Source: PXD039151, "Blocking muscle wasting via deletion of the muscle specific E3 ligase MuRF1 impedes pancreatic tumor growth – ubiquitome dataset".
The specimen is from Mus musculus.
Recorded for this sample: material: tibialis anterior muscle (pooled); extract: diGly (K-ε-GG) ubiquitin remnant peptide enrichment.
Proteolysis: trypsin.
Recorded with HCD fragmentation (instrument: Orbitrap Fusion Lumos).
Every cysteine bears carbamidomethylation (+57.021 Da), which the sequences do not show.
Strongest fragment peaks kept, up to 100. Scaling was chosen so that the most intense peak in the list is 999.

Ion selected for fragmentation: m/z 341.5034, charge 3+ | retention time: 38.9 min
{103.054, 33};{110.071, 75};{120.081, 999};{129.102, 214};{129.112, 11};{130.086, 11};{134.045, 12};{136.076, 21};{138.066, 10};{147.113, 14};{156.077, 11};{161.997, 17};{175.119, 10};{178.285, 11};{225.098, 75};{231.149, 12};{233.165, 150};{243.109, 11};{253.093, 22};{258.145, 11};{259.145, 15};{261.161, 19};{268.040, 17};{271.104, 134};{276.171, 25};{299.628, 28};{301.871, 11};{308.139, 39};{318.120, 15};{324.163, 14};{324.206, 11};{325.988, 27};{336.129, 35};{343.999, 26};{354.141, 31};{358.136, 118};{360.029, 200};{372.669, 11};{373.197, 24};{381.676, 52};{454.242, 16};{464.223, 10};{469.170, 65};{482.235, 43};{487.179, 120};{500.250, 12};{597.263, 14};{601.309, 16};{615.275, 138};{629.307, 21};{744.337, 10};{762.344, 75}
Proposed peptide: FIFKESHD - high, 99%
PTMs: none; Chemical formula: C48H67N11O14; Theoretical neutral mass: 1021.4869 Da; Share of listed intensity explained: 74%; Cleavages seen: 6 of 7; Measured neutral mass: 1021.488 Da; Residues the ladder does not order: F1-I2
Fragment annotation:
y1 134.045
y2 271.104
y3 358.136
y4 487.179
y5 615.275
y5^2 308.139
y6 762.344
y6^2 381.676
b2 261.161
y2-H2O 253.093
y4-H2O 469.170
y5-H2O 597.263
y5-NH3^2 299.628
y6-H2O 744.337
y6-H2O^2 372.669
a2 233.165
SH internal 225.098
KE internal 258.145
FK internal 276.171
ESH-H2O internal 336.129
ESH internal 354.141
KESH internal 482.235
immonium H 110.071
immonium F 120.081